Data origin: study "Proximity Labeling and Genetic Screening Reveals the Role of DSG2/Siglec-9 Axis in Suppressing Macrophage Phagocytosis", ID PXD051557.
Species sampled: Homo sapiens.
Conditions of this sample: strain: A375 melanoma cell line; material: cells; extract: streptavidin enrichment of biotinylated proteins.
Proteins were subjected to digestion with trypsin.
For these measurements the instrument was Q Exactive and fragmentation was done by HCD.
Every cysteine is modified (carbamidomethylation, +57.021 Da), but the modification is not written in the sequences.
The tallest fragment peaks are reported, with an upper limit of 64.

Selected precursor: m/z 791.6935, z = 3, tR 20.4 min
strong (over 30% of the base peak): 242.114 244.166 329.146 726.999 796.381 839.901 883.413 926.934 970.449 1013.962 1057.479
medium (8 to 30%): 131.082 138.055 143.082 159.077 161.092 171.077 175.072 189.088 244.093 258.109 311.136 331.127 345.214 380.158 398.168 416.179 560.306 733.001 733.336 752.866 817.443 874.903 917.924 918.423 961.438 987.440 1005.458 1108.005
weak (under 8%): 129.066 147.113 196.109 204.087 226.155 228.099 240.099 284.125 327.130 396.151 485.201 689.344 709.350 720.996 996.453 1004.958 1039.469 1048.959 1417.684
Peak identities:
970.449: y(18)(2+)
1013.962: y(19)(2+)
926.934: y(17)(2+)
883.413: y(16)(2+)
244.166: y(2)
1057.479: y(20)(2+)
242.114: b(3)-18
839.901: y(15)(2+)
796.381: y(14)(2+)
329.146: b(4)-18
171.077: int ST-18
159.077: b(2)
1005.458: y(19)-17(2+)
918.423: y(17)-17(2+)
1108.005: y(21)(2+)
961.438: y(18)-18(2+)
752.866: y(13)(2+)
131.082: a(2)
189.088: int ST
161.092: int ST-28
175.072: int SS
345.214: y(3)
874.903: y(16)-17(2+)
817.443: y(7)
917.924: y(17)-18(2+)
560.306: y(5)
416.179: b(5)-18
689.344: y(6)
1048.959: y(20)-17(2+)
709.350: y(12)(2+)
226.155: y(2)-18
1417.684: y(12)
1004.958: y(19)-18(2+)
147.113: y(1)
Suggested sequence: ASTSSSSSSSSNQQTEKETNTPK, probability 0.99
Elemental formula: C91H153N29O45
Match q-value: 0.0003
Protein match: Ubiquitin-conjugating enzyme E2 E1 (UBE2E1, P51965)
Position in protein: 8-30
Protein's organism: Homo sapiens
Observed mass: 2372.059 Da
Residues the ladder does not order: A1-S2, N12-E16, T19-N20